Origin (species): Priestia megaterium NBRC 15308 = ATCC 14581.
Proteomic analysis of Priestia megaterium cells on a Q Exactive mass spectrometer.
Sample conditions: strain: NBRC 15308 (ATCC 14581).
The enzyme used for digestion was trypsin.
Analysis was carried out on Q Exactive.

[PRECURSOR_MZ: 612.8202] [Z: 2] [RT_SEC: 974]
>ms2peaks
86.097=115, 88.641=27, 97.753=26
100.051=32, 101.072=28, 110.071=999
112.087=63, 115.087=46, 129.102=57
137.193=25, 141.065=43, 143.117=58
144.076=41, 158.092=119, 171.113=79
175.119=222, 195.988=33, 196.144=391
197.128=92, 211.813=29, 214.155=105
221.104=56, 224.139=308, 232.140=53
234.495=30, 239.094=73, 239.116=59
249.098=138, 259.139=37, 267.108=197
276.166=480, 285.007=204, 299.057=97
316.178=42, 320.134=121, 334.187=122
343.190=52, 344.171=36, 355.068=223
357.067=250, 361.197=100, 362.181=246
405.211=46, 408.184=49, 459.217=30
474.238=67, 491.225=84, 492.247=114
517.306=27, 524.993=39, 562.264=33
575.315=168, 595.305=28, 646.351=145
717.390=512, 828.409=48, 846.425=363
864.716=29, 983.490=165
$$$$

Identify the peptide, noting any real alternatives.
- QLHEAAGIETR, firm, 99%

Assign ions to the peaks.
- y1 +R, 175.119
- y2 +T, 276.166
- y3 +E, 405.211
- y5 +GI, 575.315
- y6 +A, 646.351
- y7 +A, 717.390
- y8 +E, 846.425
- y9 +H, 983.490
- y9^2+, 492.247
- y1-NH3, 158.092
- y2-NH3, 259.139
- b2-H2O, 224.139
- b3-H2O, 361.197
- b3-NH3, 362.181
- b4-NH3, 491.225
- b5-NH3, 562.264
- a1, 101.072
- a2, 214.155
- int GI-CO, 143.117
- int GI, 171.113
- int HE-CO, 239.116
- int HE-H2O, 249.098
- int HE, 267.108
- L/I immonium, 86.097
- H immonium, 110.071
- R-NH3 immonium, 112.087

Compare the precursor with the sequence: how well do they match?
By calculation the m/z is 612.8202, which means an error of 0.0 ppm.

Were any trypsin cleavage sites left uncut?
No, none.